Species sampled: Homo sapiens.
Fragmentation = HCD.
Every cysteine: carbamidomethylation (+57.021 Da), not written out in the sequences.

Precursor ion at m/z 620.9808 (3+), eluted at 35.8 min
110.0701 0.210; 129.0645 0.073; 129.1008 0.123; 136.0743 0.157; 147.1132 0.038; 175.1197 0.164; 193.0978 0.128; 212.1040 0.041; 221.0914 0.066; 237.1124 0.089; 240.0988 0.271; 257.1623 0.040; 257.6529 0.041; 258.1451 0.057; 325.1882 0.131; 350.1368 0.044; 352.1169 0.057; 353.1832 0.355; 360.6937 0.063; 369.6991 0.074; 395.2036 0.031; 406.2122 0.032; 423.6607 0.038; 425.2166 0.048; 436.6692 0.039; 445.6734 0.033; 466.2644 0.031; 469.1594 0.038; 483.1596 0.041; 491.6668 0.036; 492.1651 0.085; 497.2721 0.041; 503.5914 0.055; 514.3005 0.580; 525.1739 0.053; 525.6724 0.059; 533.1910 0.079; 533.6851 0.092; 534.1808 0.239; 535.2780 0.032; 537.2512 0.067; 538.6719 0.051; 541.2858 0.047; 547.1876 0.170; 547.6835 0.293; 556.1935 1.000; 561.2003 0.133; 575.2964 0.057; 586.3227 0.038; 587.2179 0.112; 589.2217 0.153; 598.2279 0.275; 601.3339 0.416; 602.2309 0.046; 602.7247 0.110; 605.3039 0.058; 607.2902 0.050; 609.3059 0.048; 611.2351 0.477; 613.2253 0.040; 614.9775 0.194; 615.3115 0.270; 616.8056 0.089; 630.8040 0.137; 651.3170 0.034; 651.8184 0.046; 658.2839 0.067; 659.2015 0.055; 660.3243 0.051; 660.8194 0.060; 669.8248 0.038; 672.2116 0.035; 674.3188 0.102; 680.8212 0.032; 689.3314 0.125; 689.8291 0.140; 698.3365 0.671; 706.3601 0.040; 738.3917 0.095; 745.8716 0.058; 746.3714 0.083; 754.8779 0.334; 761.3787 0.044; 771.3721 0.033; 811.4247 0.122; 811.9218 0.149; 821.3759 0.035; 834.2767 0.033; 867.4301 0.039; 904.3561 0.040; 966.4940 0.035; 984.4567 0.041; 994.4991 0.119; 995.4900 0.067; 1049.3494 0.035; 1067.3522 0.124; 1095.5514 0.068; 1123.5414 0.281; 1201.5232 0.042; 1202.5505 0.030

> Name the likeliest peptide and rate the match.
(pyro)-QQLLGERGEEHSPLER [confident, 99%]

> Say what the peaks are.
175.1197  y1
514.3005  y4
257.6529  y4^2+
601.3339  y5
738.3917  y6
369.6991  y6^2+
867.4301  y7
605.3039  y10^2+
669.8248  y11^2+
698.3365  y12^2+
754.8779  y13^2+
503.5914  y13^3+
811.4247  y14^2+
541.2858  y14^3+
240.0988  b2
353.1832  b3
466.2644  b4
994.4991  b9
1123.5414  b10
630.8040  b11^2+
674.3188  b12^2+
497.2721  y4-17
360.6937  y6-18^2+
425.2166  y7-18^2+
660.8194  y11-18^2+
689.3314  y12-18^2+
689.8291  y12-17^2+
745.8716  y13-18^2+
746.3714  y13-17^2+
212.1040  a2
325.1882  a3
1095.5514  a10
614.9775  parent-18^3+
110.0701  imm H
615.3115  parent-18^3+ isotope
811.9218  y14^2+ isotope